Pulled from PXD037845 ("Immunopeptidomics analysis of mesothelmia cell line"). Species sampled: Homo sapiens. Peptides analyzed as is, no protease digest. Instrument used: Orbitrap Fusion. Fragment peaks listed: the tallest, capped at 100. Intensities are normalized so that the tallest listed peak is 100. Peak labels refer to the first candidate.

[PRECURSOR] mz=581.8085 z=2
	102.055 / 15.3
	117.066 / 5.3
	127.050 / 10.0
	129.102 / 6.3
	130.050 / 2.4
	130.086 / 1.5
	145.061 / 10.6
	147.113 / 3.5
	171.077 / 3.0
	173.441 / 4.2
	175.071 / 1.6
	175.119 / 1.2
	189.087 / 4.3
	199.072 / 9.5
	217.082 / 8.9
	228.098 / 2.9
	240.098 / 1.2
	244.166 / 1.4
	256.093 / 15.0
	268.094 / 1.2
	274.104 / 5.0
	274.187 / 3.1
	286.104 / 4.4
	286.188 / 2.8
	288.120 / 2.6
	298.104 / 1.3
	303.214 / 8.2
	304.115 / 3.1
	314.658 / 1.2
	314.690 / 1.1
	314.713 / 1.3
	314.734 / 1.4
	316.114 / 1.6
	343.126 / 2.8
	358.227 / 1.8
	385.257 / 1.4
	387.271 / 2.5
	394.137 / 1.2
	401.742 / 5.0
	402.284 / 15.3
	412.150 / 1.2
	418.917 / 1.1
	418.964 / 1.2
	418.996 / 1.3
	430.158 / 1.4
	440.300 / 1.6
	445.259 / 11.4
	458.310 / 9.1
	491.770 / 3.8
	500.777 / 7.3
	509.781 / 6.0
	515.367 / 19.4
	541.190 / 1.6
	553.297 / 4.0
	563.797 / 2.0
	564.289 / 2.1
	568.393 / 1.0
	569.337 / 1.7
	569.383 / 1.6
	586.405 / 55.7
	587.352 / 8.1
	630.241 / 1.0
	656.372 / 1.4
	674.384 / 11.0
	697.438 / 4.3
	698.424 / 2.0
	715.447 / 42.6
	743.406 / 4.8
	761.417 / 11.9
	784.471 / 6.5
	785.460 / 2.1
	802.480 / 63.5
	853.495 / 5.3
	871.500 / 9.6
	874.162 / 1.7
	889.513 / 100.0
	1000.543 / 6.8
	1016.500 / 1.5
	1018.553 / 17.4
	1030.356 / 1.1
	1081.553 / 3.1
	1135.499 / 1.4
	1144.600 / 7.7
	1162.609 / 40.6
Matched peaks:
147.11  y1 +K
303.21  y2 +R
402.28  y3 +V
515.37  y4 +I
586.41  y5 +A
715.45  y6 +E
358.23  y6^2
802.48  y7 +S
401.74  y7^2
889.51  y8 +S
445.26  y8^2
1018.55  y9 +E
509.78  y9^2
553.30  y10^2 +S
145.06  b2 +GS
274.10  b3 +E
1016.50  b10
129.10  y1-H2O
130.09  y1-NH3
286.19  y2-NH3
385.26  y3-NH3
569.38  y5-NH3
697.44  y6-H2O
698.42  y6-NH3
784.47  y7-H2O
785.46  y7-NH3
871.50  y8-H2O
1000.54  y9-H2O
500.78  y9-H2O^2
127.05  b2-H2O
256.09  b3-H2O
343.13  b4-H2O
430.16  b5-H2O
630.24  b7-H2O
117.07  a2
1162.61  parent
175.07  int SS
189.09  int SE-CO
199.07  int SE-H2O
217.08  int SE
286.10  int SES-H2O
288.12  int SEA
304.12  int SES
440.30  int AIVR
102.06  imm(E)
Candidate sequences: {"GSESSEAIVRK": "99%"}
Modifications: none; Formula: C47H83N15O19; Mass error: +3.0 ppm; Explained intensity: 83%; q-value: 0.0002; From protein: Ectonucleoside triphosphate diphosphohydrolase 4 (ENTPD4, Q9Y227); Protein positions: 254-264; Precursor neutral mass: 1161.602 Da